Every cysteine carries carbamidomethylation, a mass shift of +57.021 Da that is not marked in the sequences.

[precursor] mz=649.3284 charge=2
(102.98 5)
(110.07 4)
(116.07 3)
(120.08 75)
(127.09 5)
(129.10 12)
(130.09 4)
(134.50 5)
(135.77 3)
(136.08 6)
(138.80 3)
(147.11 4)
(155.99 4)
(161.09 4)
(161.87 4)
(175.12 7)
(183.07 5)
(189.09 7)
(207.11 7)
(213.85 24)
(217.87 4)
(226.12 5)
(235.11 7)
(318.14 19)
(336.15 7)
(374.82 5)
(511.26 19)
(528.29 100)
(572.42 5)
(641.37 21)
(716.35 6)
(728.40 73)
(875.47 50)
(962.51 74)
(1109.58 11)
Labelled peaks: {"y1": 175.12, "y4": 528.29, "y5": 641.37, "y6": 728.40, "y7": 875.47, "y8": 962.51, "y9": 1109.58, "b2": 189.09, "b3": 336.15, "y4-NH3": 511.26, "b3-H2O": 318.14, "a2": 161.09, "internal FS-CO": 207.11, "internal PQ": 226.12, "internal FS": 235.11, "immonium F": 120.08}
Plausible peptides:
1. STFSFSLPQQR | 0.99
Modified residues: none
Chemical formula: C58H88N16O18
Theoretical neutral mass: 1296.6463 Da
Error: -3.1 ppm
Share of listed intensity explained: 81%
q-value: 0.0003
Source protein: Proline rich 33 (Prr33, A0A571BD03)
Location: 111-121
Organism: Mus musculus
Order not fixed by the main ion series: S1-T2, P8-Q10

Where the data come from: The analysed material came from Mus musculus. Experimental condition: genotype: PABPN1 knockdown (shRNA); extract: acetyl-lysine peptide enrichment. Protein cleavage by trypsin. The instrument in this experiment was Q Exactive.